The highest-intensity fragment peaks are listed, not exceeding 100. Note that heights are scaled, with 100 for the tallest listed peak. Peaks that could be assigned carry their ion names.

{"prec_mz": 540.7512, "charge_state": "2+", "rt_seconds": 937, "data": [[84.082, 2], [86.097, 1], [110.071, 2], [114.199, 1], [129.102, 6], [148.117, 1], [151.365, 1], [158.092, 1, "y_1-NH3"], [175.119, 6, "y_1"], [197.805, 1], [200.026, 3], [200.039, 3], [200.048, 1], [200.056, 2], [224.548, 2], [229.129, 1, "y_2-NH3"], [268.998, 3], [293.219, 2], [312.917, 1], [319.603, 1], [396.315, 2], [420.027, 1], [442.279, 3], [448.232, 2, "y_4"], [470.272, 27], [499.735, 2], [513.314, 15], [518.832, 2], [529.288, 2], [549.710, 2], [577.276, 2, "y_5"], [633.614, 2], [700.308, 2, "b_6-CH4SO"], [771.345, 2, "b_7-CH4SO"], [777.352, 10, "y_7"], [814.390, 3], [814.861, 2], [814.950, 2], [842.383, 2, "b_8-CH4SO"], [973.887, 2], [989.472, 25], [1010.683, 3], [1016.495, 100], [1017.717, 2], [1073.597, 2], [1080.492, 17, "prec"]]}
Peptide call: M(+15.99)RAEEMAAR
Match confidence: highly likely, 90%
Modifications: oxidation on M1
Formula: C41H73N15O15S2
Share of listed intensity explained: 17%
Measured neutral mass: 1079.488 Da

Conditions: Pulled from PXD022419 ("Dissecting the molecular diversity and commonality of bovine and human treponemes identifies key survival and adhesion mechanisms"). Sample details: organism: Treponema phagedenis; material: cell pellet. Digest: trypsin. Which instrument? Q Exactive.